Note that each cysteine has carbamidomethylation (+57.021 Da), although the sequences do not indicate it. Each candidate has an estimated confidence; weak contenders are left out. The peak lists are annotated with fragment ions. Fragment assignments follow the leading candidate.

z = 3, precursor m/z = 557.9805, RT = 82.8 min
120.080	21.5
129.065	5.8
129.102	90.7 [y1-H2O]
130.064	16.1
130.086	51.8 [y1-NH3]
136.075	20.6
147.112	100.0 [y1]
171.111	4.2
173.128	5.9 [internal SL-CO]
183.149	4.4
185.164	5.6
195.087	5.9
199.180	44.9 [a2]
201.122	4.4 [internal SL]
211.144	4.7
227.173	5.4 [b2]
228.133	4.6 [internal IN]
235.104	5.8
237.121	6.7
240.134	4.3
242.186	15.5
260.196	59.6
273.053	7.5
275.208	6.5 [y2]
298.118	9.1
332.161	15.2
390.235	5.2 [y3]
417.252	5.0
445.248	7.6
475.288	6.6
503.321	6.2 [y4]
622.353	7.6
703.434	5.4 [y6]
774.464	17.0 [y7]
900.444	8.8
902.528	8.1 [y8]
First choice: IINSDQVQASLLDKK
Probability correct: 0.99
Calculated mass: 1670.9203 Da | Precursor mass error: -0.4 ppm | Intensity explained: 59% | Cleavages seen: 8 of 14 | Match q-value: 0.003 | Protein: Large ribosomal subunit protein uL4 (PBANKA_1106700, A0A509ALP7) | Organism: Plasmodium berghei | Neutral mass: 1670.920 Da

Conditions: Peptides were generated by digestion with trypsin. Data acquired on Q Exactive Plus.